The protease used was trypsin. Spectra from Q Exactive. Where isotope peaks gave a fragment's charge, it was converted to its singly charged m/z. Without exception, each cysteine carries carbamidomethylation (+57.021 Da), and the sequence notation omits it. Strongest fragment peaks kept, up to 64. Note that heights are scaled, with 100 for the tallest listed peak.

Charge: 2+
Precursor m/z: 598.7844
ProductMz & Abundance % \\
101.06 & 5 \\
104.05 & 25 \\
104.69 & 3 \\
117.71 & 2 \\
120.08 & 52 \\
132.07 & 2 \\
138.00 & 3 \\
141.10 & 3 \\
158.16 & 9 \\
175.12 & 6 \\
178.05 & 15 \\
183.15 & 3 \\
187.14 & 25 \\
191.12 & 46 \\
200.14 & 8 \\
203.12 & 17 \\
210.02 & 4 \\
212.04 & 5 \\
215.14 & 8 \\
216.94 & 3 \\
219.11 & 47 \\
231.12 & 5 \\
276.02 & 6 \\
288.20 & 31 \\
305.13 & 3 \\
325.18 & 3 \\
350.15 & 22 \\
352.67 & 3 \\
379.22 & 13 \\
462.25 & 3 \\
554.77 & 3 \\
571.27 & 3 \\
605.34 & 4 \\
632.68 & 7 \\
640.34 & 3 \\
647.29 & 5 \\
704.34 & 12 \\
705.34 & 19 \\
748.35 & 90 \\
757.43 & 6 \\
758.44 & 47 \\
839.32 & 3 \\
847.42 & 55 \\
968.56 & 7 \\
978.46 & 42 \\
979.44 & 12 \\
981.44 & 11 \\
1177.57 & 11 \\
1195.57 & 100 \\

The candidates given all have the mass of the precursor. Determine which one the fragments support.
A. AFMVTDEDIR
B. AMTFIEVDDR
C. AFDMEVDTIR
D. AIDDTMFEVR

Pick A, AFMVTDEDIR.

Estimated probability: 99%
Fragment annotation: imm. M 104.05, imm. F 120.08, y1 175.12, a2 191.12, int MV-28 203.12, b2 219.11, int MV 231.12, y2 288.20, b3 350.15, y5 647.29, y6 748.35, y7 847.42, y8 978.46